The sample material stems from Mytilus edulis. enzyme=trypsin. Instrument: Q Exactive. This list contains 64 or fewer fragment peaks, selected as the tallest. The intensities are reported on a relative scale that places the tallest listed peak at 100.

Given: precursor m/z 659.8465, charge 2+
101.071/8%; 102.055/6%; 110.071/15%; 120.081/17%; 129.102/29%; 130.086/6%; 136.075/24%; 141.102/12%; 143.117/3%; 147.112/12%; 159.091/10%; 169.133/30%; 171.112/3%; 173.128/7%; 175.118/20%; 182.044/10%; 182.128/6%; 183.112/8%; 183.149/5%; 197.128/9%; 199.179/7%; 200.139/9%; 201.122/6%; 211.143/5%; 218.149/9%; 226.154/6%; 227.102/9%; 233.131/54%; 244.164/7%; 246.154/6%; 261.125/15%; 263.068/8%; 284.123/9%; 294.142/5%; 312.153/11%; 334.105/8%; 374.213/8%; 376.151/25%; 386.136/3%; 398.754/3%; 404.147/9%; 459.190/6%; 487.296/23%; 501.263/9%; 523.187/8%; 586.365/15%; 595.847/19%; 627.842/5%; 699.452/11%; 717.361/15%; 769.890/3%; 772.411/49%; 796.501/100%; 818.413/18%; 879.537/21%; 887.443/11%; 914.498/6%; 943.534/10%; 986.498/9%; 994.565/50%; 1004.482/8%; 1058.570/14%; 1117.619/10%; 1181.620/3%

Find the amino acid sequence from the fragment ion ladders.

Converting the precursor at m/z 659.8465 (2+) to neutral mass gives 1317.678 Da.

y ladder (C-terminus first), start = water + proton (19.018):
y1 175.118: +156.100 = R
y2 246.154: +71.036 = A
y3 374.213: +128.059 = Q
y4 487.296: +113.083 = L/I
y5 586.365: +99.069 = V
y6 699.452: +113.087 = L/I
y7 796.501: +97.049 = P
y8 943.534: +147.033 = M(+15.99)
y9 1058.570: +115.036 = D
The whole peptide (MH+) lies 260.12 above the last y ion, matching perhaps L/I + M(+15.99), or P + Y (order unknown)

The b series is read from the N-terminus and starts from a proton (1.007):
b2 261.125: +260.118 = perhaps L/I + M(+15.99), or P + Y (order unknown)
b3 376.151: +115.026 = D
b4 523.187: +147.036 = M(+15.99)

These steps get as far as [gap 260.118]DM(ox)PLVLQAR, leaving the gaps open. Each L may be isoleucine.

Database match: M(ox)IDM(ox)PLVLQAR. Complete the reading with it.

260.118: M(ox)I, 260.119 by calculation
Whole peptide: calculated 1317.678 Da, measured 1317.678.

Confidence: secure
Peaks accounted for: 796.501: y7; 233.131: a2; 994.565: y9-CH4SO; 376.151: b3; 487.296: y4; 879.537: y8-CH4SO; 175.118: y1; 261.125: b2; 586.365: y5; 1058.570: y9; 699.452: y6; 312.153: b3-CH4SO; 943.534: y8; 197.128: b2-CH4SO; 101.071: imm(Q); 374.213: y3; 523.187: b4; 459.190: b4-CH4SO; 246.154: y2; 627.842: parent-CH4SO 2+; 398.754: y7 2+